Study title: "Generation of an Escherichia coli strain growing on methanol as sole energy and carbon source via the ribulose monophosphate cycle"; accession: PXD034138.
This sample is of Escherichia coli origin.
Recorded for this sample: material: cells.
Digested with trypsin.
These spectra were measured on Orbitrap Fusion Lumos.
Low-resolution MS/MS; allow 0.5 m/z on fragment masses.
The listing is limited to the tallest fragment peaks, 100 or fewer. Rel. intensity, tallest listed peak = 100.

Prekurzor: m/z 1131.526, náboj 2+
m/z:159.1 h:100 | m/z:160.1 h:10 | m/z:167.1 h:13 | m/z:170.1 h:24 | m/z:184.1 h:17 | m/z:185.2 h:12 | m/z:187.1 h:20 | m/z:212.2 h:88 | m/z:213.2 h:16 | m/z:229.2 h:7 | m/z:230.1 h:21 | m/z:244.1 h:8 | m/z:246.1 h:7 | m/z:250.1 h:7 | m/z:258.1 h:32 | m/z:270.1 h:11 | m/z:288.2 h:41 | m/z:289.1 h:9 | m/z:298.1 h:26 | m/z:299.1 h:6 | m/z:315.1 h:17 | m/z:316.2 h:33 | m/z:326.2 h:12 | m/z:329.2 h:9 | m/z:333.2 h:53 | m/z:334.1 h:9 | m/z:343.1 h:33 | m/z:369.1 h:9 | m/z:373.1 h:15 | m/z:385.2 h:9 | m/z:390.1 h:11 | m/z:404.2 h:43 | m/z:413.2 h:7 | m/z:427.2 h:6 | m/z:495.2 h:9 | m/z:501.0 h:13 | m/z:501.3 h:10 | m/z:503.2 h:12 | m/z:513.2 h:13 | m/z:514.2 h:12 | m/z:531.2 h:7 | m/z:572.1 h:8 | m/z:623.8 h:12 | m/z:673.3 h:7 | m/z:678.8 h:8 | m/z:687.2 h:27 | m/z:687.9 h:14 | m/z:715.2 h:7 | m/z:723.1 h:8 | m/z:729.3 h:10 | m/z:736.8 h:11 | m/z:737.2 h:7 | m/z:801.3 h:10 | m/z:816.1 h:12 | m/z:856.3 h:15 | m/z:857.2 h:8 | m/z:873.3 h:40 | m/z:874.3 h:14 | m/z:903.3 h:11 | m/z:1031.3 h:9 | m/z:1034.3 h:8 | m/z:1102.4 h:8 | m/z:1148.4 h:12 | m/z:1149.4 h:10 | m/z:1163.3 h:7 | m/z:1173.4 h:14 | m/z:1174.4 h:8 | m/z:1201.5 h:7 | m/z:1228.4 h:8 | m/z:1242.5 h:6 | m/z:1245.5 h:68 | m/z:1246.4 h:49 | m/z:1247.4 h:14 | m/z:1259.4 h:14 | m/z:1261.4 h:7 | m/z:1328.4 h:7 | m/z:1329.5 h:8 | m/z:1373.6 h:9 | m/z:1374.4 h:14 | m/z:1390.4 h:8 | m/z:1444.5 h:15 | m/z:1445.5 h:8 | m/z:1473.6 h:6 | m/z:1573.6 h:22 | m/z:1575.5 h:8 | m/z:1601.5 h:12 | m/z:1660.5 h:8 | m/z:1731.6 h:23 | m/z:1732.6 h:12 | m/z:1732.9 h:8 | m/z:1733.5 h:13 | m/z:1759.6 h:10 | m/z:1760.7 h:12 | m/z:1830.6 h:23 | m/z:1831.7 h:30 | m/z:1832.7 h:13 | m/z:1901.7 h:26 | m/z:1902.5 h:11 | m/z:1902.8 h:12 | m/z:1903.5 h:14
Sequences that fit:
1. PNMSTWRPC(cam)DQVESAVAWK	0.99
Molecular formula: C98H148N28O30S2
Calculated monoisotopic mass: 2261.0358 Da
Intensity explained: 45%
Cleavages seen: 11 of 18
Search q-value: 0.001
Source protein: Transketolase 1 (tktA, P27302)
Protein positions: 486-504
Species: Escherichia coli
Specificity: one end was not made by the enzyme
Order not fixed by the main ion series: P1-N2, S4-T5, W6-R7, P8-D10, S14-A15, W18-K19
Ion assignments:
159.1 imm W
184.1 a2
212.2 b2
315.1 a3 or y2-H2O
316.2 y2-NH3
326.2 b3-NH3
333.2 y2
343.1 b3
404.2 y3
413.2 b4-NH3
503.2 y4 or a5
513.2 b5-H2O
531.2 b5
687.2 b11^2
736.8 b12^2
801.3 b13^2
856.3 b7-NH3
857.2 b7-NH3 isotope
873.3 b7
874.3 b7 isotope
1228.4 b10-NH3
1245.5 b10
1246.4 b10 isotope
1373.6 b11
1601.5 b13
1759.6 b15
1760.7 b15 isotope